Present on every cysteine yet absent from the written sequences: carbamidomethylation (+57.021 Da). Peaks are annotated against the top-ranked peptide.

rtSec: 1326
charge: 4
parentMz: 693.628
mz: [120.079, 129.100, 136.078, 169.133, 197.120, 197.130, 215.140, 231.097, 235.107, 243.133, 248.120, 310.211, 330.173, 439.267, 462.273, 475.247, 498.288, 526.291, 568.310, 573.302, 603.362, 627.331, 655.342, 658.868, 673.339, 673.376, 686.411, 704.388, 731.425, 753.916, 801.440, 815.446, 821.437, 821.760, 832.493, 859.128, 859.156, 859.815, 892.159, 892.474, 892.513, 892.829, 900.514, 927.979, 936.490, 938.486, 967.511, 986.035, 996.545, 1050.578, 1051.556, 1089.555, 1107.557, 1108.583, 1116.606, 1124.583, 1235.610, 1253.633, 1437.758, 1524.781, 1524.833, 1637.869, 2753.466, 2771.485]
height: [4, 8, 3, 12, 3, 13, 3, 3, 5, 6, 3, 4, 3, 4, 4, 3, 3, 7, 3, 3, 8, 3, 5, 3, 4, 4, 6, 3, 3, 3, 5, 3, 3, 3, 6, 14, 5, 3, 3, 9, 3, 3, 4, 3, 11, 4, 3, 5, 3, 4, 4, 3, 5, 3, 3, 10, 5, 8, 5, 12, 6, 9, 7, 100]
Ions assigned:
| m/z | ion |
|---|---|
| 248.120 | y2 |
| 475.247 | y4 |
| 832.493 | y7 |
| 498.288 | y8²⁺ |
| 1124.583 | y9 |
| 1253.633 | y10 |
| 627.331 | y10²⁺ |
| 1437.758 | y12 |
| 1524.781 | y13 |
| 1637.869 | y14 |
| 936.490 | y16²⁺ |
| 986.035 | y17²⁺ |
| 821.437 | y21³⁺ |
| 859.128 | y22³⁺ |
| 892.159 | y23³⁺ |
| 197.130 | b2 |
| 310.211 | b3 |
| 526.291 | b5 |
| 801.440 | b7 |
| 900.514 | b8 |
| 231.097 | y2-NH3 |
| 815.446 | y7-NH3 |
| 1107.557 | y9-NH3 |
| 1235.610 | y10-H2O |
| 927.979 | y16-NH3²⁺ |
| 655.342 | b6-H2O |
| 1116.606 | b10-H2O |
| 658.868 | b12-H2O²⁺ |
| 169.133 | a2 |
| 2771.485 | prec |
| 215.140 | int(LE-CO) |
| 235.107 | int(SF) |
| 243.133 | int(LE) |
| 462.273 | int(SFKV) |
| 120.079 | imm. F |
| 136.078 | imm. Y |
Proposed peptide: PVLESFKVSFLSALEEYTKKLNTQ [firm]
Modified residues: none | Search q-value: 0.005 | Protein match: Apolipoprotein A-I (APOA1, P02647) | Protein's organism: Homo sapiens | Precursor neutral mass: 2770.483 Da | Residues whose order the peaks leave open: E4-S5, F6-K7, S9-F10, A13-L14, T18-K20, L21-N22, T23-Q24

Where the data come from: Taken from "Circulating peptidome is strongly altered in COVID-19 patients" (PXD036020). The sample was obtained from Homo sapiens. Conditions of this sample: material: citrate plasma; extract: peptides (anion exchange enrichment, C18 SPE); clinical group: SARS-CoV-2 negative control. The spectra come from peptides that were not subjected to protease digestion. Source instrument: Q Exactive Plus.